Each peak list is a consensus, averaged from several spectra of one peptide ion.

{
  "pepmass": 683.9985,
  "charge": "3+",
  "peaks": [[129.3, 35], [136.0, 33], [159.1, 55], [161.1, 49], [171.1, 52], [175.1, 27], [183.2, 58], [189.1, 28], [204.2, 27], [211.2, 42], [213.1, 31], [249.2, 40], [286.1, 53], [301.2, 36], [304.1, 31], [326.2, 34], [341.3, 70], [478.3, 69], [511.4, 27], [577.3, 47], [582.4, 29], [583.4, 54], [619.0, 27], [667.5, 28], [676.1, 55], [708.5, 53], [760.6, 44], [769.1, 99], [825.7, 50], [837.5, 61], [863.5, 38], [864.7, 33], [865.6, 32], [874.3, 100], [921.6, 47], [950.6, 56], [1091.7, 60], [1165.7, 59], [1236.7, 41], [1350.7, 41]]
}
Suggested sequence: TSDPLWNASQLEMVHHGK
P(correct): 99%
Also possible: none close
Modifications: none | Molecular formula: C89H136N26O28S | Matched intensity: 65% | Cleavages seen: 14 of 17
Ion assignments: y(2) 204.2, y(3) 341.3, y(4) 478.3, y(5) 577.3, y(6) 708.5, y(7) 837.5, y(8) 950.6, y(10) 1165.7, y(10)++ 583.4, y(11) 1236.7, y(11)++ 619.0, y(12) 1350.7, y(12)++ 676.1, y(13)++ 769.1, y(14)++ 825.7, y(15)++ 874.3, b(2) 189.1, b(3) 304.1, y(1)-H2O 129.3, b(3)-H2O 286.1, a(2) 161.1, b(2)-H2O or y(3)++ 171.1, W immonium 159.1

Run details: Sample source (organism): Zea mays. Fragmentation mode: HCD. The fragment scans are low resolution (about ±0.5 m/z).